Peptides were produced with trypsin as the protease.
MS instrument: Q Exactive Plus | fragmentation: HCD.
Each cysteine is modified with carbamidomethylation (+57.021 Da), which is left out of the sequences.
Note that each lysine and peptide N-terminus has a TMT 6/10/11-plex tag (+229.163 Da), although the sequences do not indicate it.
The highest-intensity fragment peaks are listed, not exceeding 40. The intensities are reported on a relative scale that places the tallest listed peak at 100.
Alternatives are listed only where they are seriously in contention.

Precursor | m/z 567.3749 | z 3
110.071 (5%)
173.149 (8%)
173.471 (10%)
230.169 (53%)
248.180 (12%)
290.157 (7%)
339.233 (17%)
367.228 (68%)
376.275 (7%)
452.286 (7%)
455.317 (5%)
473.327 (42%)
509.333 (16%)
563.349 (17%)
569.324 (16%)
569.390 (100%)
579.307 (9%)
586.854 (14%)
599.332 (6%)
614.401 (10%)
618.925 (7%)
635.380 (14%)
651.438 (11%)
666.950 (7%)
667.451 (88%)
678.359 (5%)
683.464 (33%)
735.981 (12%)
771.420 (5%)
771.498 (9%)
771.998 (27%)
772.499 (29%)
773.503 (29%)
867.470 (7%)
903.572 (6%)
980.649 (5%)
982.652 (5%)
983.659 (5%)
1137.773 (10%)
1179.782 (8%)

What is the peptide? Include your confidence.
HPVPKPLPK (prob. 0.99)

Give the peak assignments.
{"imm H": 110.071, "whole tag": 230.169, "a1+": 339.233, "b1+": 367.228, "y1+": 376.275, "y2-H2O+": 455.317, "y2+": 473.327, "b5++": 509.333, "b3+": 563.349, "y6++": 569.390, "b7++": 614.401, "y7++": 618.925, "int. PVPK": 651.438, "y8++": 667.451, "y4+": 683.464, "y6+": 1137.773}

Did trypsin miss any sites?
The peptide contains none.

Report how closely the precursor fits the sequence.
Compared with the calculated m/z (567.3779), the error amounts to -5.2 ppm.

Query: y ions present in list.
y1, y2, y4, y6, y7 and y8.